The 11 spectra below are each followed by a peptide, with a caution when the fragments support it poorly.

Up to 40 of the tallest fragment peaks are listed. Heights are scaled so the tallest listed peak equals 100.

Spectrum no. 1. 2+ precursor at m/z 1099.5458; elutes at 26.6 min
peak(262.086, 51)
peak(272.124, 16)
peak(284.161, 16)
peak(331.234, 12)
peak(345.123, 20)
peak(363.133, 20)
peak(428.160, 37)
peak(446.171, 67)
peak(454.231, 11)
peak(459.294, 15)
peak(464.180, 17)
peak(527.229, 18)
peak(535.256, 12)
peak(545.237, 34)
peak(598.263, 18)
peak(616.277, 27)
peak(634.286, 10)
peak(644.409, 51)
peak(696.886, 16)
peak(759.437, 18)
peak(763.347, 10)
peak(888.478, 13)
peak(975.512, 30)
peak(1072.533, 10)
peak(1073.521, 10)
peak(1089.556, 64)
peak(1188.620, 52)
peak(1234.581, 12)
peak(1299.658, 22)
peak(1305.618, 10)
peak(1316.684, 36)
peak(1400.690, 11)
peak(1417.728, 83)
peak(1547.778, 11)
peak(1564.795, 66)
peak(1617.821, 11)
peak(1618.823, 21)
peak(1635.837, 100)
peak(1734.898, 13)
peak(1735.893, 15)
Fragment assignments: 331.234 is y3; 459.294 is y5; 644.409 is y6; 759.437 is y7; 888.478 is y8; 975.512 is y9; 1089.556 is y10; 1188.620 is y11; 1316.684 is y12; 1417.728 is y13; 1564.795 is y14; 1635.837 is y15; 1734.898 is y16; 262.086 is b2; 363.133 is b3; 464.180 is b4; 634.286 is b6; 1072.533 is y10-NH3; 1299.658 is y12-NH3; 1400.690 is y13-NH3; 1547.778 is y14-NH3; 1617.821 is y15-H2O; 345.123 is b3-H2O; 446.171 is b4-H2O; 545.237 is b5-H2O; 616.277 is b6-H2O; 763.347 is b7-H2O; 1735.893 is y16 iso1
Candidate: TC[+57.0215]TTVAFTQVNSEDK[+57.0215]GALAK
Estimated confidence: 0.75

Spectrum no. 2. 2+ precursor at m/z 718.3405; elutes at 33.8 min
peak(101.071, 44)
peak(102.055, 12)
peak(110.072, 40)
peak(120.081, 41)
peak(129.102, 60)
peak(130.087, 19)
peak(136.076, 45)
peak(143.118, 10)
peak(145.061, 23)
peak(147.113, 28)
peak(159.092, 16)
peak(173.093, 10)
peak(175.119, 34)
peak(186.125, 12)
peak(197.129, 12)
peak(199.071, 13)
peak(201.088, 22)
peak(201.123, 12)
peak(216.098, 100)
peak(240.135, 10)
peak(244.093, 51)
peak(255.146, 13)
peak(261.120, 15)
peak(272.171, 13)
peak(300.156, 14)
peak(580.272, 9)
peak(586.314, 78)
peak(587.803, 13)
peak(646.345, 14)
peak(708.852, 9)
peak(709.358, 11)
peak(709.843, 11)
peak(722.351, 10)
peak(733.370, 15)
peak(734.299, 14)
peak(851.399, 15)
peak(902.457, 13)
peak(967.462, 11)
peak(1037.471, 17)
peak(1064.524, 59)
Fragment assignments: 147.113 is y1; 646.345 is y6; 733.370 is y7; 967.462 is y9; 1064.524 is y10; 244.093 is b2; 129.102 is y1-H2O; 130.087 is y1-NH3; 201.123 is y2-NH3; 145.061 is a1; 216.098 is a2; 300.156 is DIA internal; 101.071 is immonium Q; 102.055 is immonium E; 120.081 is immonium F
Candidate: [+57.0215]-DAQPSFSAEDIAK
Estimated confidence: 0.50
Competing matches: D[+57.0215]AQPSFSAEDIAK (prob. 0.20)
The peaks do not settle the modification site.

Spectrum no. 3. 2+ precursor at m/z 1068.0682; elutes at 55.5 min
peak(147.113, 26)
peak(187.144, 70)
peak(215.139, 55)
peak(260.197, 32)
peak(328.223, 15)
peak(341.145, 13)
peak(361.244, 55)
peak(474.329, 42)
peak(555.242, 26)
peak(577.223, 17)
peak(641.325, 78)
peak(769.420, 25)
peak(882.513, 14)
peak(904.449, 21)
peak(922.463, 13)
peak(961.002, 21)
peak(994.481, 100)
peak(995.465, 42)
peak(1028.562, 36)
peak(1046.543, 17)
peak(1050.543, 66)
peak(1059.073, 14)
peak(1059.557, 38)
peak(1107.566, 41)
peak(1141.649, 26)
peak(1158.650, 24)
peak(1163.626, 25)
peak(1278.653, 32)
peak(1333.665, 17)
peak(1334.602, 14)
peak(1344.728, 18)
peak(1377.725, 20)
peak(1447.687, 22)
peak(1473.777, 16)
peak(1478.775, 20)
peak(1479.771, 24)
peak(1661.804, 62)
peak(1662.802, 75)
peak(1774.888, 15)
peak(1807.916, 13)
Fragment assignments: no assignments
Candidate: none found

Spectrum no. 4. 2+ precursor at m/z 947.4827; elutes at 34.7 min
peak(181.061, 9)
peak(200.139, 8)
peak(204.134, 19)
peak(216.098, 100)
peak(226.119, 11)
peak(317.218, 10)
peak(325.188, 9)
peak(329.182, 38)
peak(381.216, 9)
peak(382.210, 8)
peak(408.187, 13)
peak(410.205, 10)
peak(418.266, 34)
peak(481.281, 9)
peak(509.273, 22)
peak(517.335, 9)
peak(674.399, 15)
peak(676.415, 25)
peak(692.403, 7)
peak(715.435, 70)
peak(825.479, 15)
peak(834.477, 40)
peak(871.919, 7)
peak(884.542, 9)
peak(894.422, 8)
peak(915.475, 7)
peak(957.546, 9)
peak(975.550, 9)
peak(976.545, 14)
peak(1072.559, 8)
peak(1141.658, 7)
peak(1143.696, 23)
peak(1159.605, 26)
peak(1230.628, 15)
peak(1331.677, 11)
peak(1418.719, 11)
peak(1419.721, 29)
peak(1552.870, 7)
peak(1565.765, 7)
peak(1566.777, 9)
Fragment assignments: no assignments
Candidate: no confident match

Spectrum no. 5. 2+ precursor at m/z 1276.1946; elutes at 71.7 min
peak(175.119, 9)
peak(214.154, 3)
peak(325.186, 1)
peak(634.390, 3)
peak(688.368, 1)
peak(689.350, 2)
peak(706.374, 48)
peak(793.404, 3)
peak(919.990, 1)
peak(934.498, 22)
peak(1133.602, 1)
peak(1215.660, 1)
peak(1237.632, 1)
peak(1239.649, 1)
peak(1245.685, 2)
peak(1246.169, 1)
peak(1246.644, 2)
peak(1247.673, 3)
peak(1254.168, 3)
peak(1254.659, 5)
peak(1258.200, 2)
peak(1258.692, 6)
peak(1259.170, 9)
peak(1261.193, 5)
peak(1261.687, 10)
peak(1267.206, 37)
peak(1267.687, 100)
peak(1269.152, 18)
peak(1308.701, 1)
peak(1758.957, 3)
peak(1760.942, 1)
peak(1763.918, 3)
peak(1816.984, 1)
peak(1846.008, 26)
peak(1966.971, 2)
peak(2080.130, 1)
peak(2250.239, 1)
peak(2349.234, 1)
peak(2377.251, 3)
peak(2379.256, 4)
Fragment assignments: 175.119 is y1; 1215.660 is y12; 1758.957 is y17; 1846.008 is y18; 706.374 is b6; 793.404 is b7; 1237.632 is b11; 2377.251 is b23; 325.186 is b3-H2O; 688.368 is b6-H2O; 689.350 is b6-NH3; 214.154 is a2; 1267.206 is precursor-H2O++; 1267.687 is precursor-NH3++
Candidate: QITIIDSPSFIVSPLNSSSALALR + a sodium ion in place of a proton (+21.982 Da) (site open)
Estimated confidence: 0.40

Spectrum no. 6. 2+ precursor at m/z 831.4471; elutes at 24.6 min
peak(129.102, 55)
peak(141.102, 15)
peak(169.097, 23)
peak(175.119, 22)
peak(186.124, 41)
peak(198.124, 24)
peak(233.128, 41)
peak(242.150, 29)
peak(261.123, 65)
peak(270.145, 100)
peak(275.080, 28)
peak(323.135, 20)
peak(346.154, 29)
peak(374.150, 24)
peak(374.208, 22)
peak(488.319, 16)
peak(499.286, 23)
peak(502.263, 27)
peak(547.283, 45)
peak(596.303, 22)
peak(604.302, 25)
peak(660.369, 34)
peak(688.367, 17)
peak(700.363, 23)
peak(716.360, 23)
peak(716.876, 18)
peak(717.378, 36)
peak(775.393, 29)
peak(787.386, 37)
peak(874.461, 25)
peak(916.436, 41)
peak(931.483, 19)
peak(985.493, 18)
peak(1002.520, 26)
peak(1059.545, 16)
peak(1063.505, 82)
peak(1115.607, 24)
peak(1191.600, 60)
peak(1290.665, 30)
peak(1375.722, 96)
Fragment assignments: 775.393 is y8; 874.461 is y9; 1375.722 is y13; 688.367 is y13++; 547.283 is b4; 660.369 is b5; 1002.520 is b8; 1115.607 is b9; 129.102 is y1-H2O; 270.145 is b2-NH3; 985.493 is b8-NH3; 374.208 is PYI internal; 502.263 is PYIQ internal; 716.360 is PYIQVD internal
Candidate: TK[+57.0215]PYIQVDIGGGQTK
Estimated confidence: 0.55
Competing matches: [+57.0215]-TKPYIQVDIGGGQTK (prob. 0.20)
The peaks do not settle the modification site.

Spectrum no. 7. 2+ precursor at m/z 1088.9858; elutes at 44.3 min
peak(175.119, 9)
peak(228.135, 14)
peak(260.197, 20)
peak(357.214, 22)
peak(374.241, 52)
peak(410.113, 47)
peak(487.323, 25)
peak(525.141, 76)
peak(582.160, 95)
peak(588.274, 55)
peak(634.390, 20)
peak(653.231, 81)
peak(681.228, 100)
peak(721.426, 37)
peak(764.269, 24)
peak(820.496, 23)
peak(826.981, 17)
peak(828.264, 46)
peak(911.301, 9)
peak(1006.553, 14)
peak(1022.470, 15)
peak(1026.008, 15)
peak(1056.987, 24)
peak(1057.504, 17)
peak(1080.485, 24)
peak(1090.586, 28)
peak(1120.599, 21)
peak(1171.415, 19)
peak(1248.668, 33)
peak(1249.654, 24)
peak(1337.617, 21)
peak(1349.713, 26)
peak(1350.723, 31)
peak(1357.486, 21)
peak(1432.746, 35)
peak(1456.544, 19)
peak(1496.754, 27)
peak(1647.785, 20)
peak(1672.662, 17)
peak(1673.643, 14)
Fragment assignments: 260.197 is y2; 374.241 is y3; 487.323 is y4; 634.390 is y5; 721.426 is y6; 820.496 is y7; 1006.553 is y9; 1120.599 is y10; 1248.668 is y12; 1349.713 is y13; 1496.754 is y14; 410.113 is b3; 525.141 is b4; 582.160 is b5; 681.228 is b6; 828.264 is b7; 1171.415 is b11; 1357.486 is b13; 1456.544 is b14; 357.214 is y3-NH3; 1432.746 is y14-CH4SO; 764.269 is b7-CH4SO; 911.301 is b8-H2O; 1672.662 is b16-H2O; 1673.643 is b16-NH3; 653.231 is a6; 1056.987 is precursor-CH4SO++; 1080.485 is precursor-NH3++; 228.135 is IN internal; 1350.723 is y13 iso1
Candidate: C[+39.9949]EHDGVM[+15.9949]TGANGEVSFINIK
Estimated confidence: 0.70

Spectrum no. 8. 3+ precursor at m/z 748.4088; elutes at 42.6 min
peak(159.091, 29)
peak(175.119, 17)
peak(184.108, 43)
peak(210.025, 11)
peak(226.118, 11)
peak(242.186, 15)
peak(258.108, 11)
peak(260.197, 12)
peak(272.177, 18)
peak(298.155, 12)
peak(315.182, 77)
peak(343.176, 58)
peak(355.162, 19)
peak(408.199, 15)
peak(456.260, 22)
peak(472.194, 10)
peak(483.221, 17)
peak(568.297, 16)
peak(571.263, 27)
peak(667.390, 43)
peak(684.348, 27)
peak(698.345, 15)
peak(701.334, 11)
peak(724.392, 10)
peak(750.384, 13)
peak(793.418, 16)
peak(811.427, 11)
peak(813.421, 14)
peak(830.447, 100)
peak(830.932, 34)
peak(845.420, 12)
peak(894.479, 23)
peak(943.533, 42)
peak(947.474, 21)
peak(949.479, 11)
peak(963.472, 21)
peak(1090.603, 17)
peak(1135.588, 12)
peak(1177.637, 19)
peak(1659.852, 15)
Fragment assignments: 260.197 is y2; 667.390 is y6; 830.447 is y7; 943.533 is y8; 1090.603 is y9; 1177.637 is y10; 1659.852 is y15; 894.479 is y16++; 343.176 is b2; 456.260 is b3; 242.186 is y2-H2O; 813.421 is y7-NH3; 1135.588 is b10-H2O; 568.297 is b10-H2O++; 315.182 is a2; 226.118 is PGA internal; 258.108 is EQ internal; 355.162 is PGAE internal; 408.199 is GNHV internal; 472.194 is YGNH internal; 483.221 is PGAEQ internal; 159.091 is immonium W
Candidate: [+57.0215]-VWIKPGAEQSFLYGNHVLK
Estimated confidence: 0.70

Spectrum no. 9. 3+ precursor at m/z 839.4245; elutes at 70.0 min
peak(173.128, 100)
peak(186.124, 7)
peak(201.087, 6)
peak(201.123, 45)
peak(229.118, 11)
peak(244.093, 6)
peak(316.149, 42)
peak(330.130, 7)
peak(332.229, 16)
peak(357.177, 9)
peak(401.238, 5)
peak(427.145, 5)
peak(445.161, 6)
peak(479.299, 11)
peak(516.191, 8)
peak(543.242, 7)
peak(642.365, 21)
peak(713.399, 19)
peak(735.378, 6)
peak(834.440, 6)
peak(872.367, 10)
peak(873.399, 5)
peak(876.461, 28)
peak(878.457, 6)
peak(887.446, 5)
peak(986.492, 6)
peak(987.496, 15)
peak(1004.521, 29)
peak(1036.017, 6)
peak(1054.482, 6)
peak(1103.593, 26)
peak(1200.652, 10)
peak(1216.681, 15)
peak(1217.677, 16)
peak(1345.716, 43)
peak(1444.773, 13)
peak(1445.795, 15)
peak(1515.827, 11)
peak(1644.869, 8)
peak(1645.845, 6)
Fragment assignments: 332.229 is y2; 479.299 is y3; 642.365 is y4; 713.399 is y5; 876.461 is y6; 1004.521 is y7; 1103.593 is y8; 1216.681 is y9; 1345.716 is y10; 1444.773 is y11; 1515.827 is y12; 1644.869 is y13; 887.446 is y14++; 201.123 is b2; 316.149 is b3; 987.496 is y7-NH3; 878.457 is y14-H2O++; 1036.017 is y17-NH3++; 1054.482 is b10-H2O; 173.128 is a2; 201.087 is AE internal; 229.118 is DL internal; 244.093 is QD internal; 330.130 is AEE internal; 357.177 is DLQ internal; 1217.677 is y9 iso1
Candidate: TVDLQDAEEAVELVQYAYFK[+57.0215]K
Estimated confidence: 0.60
Competing matches: TVDLQDAEEAVELVQYAYFKK[+57.0215] (prob. 0.15)
The peaks do not settle the modification site.

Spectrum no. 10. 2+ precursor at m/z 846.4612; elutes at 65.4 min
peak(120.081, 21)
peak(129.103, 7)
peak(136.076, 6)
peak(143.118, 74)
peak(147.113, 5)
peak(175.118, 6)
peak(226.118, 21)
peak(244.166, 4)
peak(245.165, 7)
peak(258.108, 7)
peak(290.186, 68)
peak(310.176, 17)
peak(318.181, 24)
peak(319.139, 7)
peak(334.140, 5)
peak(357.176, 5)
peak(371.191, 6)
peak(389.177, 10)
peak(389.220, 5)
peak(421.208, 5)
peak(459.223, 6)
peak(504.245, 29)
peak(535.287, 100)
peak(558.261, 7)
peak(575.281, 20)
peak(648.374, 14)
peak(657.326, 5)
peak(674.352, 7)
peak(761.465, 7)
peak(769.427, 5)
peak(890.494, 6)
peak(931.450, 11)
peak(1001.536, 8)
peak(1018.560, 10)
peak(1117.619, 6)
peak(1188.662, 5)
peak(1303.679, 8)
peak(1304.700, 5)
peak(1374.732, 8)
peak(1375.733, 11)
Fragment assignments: 147.113 is y1; 310.176 is y2; 535.287 is y4; 648.374 is y5; 761.465 is y6; 890.494 is y7; 1018.560 is y8; 1117.619 is y9; 1188.662 is y10; 1303.679 is y11; 1374.732 is y12; 318.181 is b2; 389.220 is b3; 504.245 is b4; 575.281 is b5; 674.352 is b6; 931.450 is b8; 129.103 is y1-H2O; 421.208 is y3-NH3; 1001.536 is y8-NH3; 143.118 is a1; 290.186 is a2; 226.118 is PQ internal; 258.108 is QE internal; 334.140 is FAD internal; 357.176 is VQE internal; 371.191 is QEL internal; 120.081 is immonium F; 136.076 is immonium Y; 1375.733 is y12 iso1
Candidate: [+57.0215]-LFADAVQELLPQYK
Estimated confidence: 0.35

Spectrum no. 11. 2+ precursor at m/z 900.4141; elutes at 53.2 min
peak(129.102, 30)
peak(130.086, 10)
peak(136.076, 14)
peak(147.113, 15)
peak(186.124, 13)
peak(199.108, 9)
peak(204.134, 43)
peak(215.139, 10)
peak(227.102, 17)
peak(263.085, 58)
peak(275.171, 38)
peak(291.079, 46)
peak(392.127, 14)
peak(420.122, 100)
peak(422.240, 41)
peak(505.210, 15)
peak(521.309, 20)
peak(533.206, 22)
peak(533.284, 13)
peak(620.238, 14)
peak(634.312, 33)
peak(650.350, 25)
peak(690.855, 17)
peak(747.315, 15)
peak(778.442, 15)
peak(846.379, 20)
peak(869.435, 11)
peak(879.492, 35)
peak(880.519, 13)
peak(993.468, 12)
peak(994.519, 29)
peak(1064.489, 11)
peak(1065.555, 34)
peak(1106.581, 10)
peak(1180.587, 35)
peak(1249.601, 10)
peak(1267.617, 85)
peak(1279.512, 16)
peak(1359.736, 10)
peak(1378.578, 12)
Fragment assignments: 147.113 is y1; 204.134 is y2; 275.171 is y3; 422.240 is y4; 521.309 is y5; 650.350 is y6; 778.442 is y7; 879.492 is y8; 994.519 is y9; 1065.555 is y10; 533.284 is y10++; 1180.587 is y11; 1267.617 is y12; 634.312 is y12++; 690.855 is y13++; 291.079 is b2; 420.122 is b3; 533.206 is b4; 620.238 is b5; 1279.512 is b11; 1378.578 is b12; 129.102 is y1-H2O; 130.086 is y1-NH3; 186.124 is y2-H2O; 1249.601 is y12-H2O; 263.085 is a2; 392.127 is a3; 505.210 is a4
Candidate: C[+39.9949]FEISDADTKEVFAGK
Estimated confidence: 0.75

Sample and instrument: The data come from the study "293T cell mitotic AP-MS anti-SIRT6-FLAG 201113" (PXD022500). Source species: Homo sapiens. Recorded for this sample: strain: HEK293T; material: cells; treatment: paclitaxel (mitotic arrest); time: mitosis; medium: DMEM with 10% fetal bovine serum; extract: anti-FLAG immunoprecipitation, in-gel digest. The sample was digested using trypsin. Tandem mass spectra were obtained on Q Exactive HF by means of HCD fragmentation.